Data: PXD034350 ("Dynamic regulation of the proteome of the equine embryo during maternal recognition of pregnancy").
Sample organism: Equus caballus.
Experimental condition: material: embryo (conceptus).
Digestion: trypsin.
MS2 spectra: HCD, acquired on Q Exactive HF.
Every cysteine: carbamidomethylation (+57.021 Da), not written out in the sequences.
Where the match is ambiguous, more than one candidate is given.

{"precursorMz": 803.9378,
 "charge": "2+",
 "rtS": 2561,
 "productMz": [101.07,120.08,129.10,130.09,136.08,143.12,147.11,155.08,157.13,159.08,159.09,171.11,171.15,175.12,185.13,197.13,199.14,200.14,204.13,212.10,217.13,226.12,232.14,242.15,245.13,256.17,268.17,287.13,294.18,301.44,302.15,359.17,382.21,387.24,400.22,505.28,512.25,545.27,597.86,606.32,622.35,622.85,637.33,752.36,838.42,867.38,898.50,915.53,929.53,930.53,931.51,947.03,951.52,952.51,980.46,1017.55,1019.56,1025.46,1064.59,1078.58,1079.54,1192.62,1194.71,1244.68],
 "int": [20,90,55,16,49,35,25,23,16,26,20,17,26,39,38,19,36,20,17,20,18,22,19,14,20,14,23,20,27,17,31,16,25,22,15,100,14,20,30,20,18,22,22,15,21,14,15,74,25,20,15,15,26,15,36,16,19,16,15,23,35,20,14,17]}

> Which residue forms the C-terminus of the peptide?
Lysine (K).

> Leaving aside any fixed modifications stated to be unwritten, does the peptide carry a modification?
No, there is none to report.

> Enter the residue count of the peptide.
14 amino acid residues.

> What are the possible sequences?
FPGINYPVLTPNFK
Match confidence: very strong

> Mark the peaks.
505.28	y4
120.08	F immonium
915.53	y8
129.10	y1-H2O
136.08	Y immonium
302.15	b3
294.18	y2
382.21	int(PGIN)
147.11	y1
268.17	int(PGI)
606.32	y5
545.27	int(PGINY)
245.13	b2
217.13	a2
359.17	int(PNF)
130.09	y1-NH3
898.50	y8-NH3
512.25	b5-NH3

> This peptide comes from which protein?
Hydroxymethylglutaryl-CoA lyase, mitochondrial (HMGCL, A0A3Q2HV64), residues 98 to 111.

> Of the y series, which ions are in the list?
y1, y2, y4, y5 and y8.